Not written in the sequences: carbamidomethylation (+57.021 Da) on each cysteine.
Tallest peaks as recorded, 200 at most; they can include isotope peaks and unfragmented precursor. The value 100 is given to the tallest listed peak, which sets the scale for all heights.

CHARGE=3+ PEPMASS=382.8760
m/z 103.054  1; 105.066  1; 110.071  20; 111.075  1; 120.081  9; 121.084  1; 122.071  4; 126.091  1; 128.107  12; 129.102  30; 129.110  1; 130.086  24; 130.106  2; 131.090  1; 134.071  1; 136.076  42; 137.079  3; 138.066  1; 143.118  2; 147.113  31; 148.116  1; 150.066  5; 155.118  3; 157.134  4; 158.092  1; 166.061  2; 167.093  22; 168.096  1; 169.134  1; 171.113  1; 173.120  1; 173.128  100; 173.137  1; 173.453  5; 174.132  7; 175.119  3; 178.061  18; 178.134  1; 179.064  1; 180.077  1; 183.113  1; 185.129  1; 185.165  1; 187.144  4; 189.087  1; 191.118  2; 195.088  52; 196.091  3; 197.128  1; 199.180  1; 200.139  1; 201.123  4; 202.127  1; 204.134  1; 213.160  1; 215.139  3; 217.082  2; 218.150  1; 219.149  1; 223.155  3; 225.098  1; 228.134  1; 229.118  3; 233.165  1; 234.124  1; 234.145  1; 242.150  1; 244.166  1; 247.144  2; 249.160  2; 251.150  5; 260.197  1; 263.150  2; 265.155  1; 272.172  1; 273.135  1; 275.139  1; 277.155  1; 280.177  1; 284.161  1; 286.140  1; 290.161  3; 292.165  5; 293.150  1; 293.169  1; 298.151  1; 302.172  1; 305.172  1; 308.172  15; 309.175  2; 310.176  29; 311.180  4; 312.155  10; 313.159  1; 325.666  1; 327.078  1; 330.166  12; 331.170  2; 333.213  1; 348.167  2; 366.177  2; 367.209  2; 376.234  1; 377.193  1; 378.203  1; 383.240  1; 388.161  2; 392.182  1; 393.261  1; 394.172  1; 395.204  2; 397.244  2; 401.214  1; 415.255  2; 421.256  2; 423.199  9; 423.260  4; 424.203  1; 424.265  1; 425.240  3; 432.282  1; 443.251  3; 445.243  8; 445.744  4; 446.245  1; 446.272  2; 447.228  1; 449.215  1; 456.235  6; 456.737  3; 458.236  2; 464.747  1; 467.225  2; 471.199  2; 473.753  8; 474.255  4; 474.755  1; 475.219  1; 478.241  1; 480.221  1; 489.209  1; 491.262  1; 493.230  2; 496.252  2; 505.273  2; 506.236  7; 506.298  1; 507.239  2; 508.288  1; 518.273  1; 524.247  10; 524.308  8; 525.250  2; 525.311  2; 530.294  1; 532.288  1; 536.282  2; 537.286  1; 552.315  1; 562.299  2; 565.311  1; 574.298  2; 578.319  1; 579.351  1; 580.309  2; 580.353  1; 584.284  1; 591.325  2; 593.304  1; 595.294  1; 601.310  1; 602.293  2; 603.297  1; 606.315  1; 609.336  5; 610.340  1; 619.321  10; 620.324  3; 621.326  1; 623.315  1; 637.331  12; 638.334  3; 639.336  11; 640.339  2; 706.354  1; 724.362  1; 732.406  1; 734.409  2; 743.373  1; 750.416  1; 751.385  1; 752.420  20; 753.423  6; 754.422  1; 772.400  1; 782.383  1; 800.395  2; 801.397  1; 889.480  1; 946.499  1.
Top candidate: SIGHLDTLYK (prob. 0.99)
Mods: none
Monoisotopic mass: 1145.6081 Da
Mass error: -1.7 ppm
Protein match: Flagellar assembly protein FliH (fliH, A0AA86DYN7)
Residues: 142-151
Protein's organism: Sulfurospirillum multivorans
Observed mass: 1145.606 Da
Residues the ladder does not order: none
Assignments:
ion	m/z
y1	147.113
y2	310.176
y3	423.260
y4	524.308
y5	639.336
y6	752.420
y7	889.480
y7++	445.243
y8	946.499
y8++	473.753
y9++	530.294
b2	201.123
b4	395.204
b5	508.288
b6	623.315
b7	724.362
y1-H2O	129.102
y1-NH3	130.086
y2-H2O	292.165
y2-NH3	293.150
y4-H2O	506.298
y6-H2O	734.409
y8-H2O++	464.747
b2-H2O	183.113
b4-H2O	377.193
b7-H2O	706.354
a2	173.128
a4	367.209
internal IG-CO	143.118
internal GH-CO	167.093
internal IG	171.113
internal TL-CO	187.144
internal DT-CO	189.087
internal GH	195.088
internal TL-H2O	197.128
internal TL	215.139
internal DT	217.082
internal HL-CO	223.155
internal LD	229.118
internal LY-CO	249.160
internal HL	251.150
internal LY	277.155
internal IGH	308.172
internal LDT-H2O	312.155
internal LDT	330.166
internal HLD	366.177
internal TLY	378.203
internal IGHL	421.256
internal GHLD	423.199
internal LDTL	443.251
internal HLDT	467.225
internal DTLY	493.230
immonium H	110.071
immonium Y	136.076
immonium H isotope	111.075
y1-H2O isotope	130.106
y1-NH3 isotope	131.090
immonium Y isotope	137.079
y1 isotope	148.116
internal GH-CO isotope	168.096
a2 isotope	174.132
internal GH isotope	196.091
b2 isotope	202.127
y2-H2O isotope	293.169
internal IGH isotope	309.175
y2 isotope	311.180
internal LDT-H2O isotope	313.159
internal LDT isotope	331.170
internal GHLD isotope	424.203
y3 isotope	424.265
y7++ isotope	445.744
y7++ 2nd isotope	446.245
y8++ isotope	474.255
y8++ 2nd isotope	474.755
y4 isotope	525.311
y5 isotope	640.339
y6 isotope	753.423
y6 2nd isotope	754.422

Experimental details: The study's record names Sulfurospirillum multivorans and Sulfurospirillum cavolei NBRC 109482. Proteomics of Sulfurospirillum multivorans and Sulfurospirillum cavolei to study fermentative hydrogen production. Cells were grown on pyruvate alone (fermentation) or pyruvate with fumarate as electron acceptor (respiration), and their proteomes were compared to identify the hydrogenase and enzymes involved in fermentation. Sample conditions: material: cells; extract: crude extract, short SDS gel cleanup. Proteins were digested with trypsin. MS2 spectra: HCD, acquired on Orbitrap Fusion.